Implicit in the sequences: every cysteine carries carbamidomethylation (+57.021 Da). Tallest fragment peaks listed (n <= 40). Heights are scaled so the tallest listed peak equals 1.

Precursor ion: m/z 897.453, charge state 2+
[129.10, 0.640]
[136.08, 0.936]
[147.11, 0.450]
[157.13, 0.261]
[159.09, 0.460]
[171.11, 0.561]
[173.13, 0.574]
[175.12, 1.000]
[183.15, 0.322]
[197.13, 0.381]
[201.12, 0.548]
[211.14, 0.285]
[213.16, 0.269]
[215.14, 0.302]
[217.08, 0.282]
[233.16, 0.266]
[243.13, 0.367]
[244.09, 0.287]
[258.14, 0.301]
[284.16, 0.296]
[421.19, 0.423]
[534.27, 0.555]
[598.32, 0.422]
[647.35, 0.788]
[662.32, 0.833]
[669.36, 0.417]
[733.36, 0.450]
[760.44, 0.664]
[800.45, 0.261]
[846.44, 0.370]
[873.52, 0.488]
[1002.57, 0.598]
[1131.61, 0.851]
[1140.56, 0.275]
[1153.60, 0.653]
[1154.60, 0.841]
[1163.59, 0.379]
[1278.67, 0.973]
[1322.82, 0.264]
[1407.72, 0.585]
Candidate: IGSEEFEELLLLMDR
Confidence: 99%
Other candidates: n/a
Modifications: none | Monoisotopic mass: 1792.8917 Da | Bonds covered: 12 of 14 | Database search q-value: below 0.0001 | Protein match: G-protein coupled receptor-associated sorting protein 1 (Gprasp1, Q5U4C1) | Position in protein: 1101-1115 | Species: Mus musculus | Neutral mass: 1792.891 Da | Residues whose order the peaks leave open: I1-G2, M13-D14
Peak identities: {"175.12": "y1+", "1278.67": "y10+", "1131.61": "y9+", "647.35": "y5+", "760.44": "y6+", "1002.57": "y8+", "1407.72": "y11+", "171.11": "b2+", "534.27": "y4+", "873.52": "y7+", "421.19": "y3+", "258.14": "b3+"}

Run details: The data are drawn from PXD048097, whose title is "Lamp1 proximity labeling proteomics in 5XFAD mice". The sample analysed here came from Mus musculus. Proximity labeling proteomics was used to identify the proteome of plaque-associated axonal spheroids in Alzheimer's disease model mice. Brain sections from 5XFAD mice were labeled using Lamp1 as the bait and compared with a control labeling reaction. Experimental condition: treatment: proximity labeling with Lamp1 bait. Proteolysis: trypsin. Instrument: Q Exactive; fragmentation: HCD.